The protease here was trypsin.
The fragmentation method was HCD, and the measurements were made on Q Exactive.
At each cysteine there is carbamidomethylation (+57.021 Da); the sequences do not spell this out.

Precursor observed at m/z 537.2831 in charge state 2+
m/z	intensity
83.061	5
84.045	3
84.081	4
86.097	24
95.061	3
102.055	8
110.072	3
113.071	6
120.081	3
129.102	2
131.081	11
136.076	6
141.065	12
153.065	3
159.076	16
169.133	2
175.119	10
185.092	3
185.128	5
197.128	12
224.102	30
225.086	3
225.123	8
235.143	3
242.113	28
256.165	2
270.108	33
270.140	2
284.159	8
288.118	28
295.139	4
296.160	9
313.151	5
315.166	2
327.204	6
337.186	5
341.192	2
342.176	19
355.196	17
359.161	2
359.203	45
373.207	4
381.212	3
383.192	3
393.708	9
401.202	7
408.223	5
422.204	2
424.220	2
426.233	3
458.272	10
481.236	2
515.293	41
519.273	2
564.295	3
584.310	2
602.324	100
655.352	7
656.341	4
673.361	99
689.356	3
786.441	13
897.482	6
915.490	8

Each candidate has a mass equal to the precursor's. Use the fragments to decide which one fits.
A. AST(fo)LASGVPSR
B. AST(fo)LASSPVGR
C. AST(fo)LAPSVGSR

Option A. Matched fragment ions of the b and y series: 12 for A, 10 for B and 9 for C.

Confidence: 90%
Fragment matches: {"602.324": "y6", "673.361": "y7", "359.203": "y3", "515.293": "y5", "270.108": "b3-H2O", "288.118": "b3", "86.097": "L/I immonium", "342.176": "y3-NH3", "159.076": "b2", "786.441": "y8", "141.065": "b2-H2O", "197.128": "VP internal", "131.081": "a2", "175.119": "y1", "458.272": "y4", "284.159": "VPS internal", "915.490": "y9", "655.352": "y7-H2O", "401.202": "b4", "897.482": "y9-H2O", "337.186": "y7++", "185.128": "LA internal", "373.207": "a4", "656.341": "y7-NH3", "185.092": "PS internal", "383.192": "b4-H2O", "584.310": "y6-H2O", "341.192": "y3-H2O", "315.166": "ASGV internal", "169.133": "VP-CO internal"}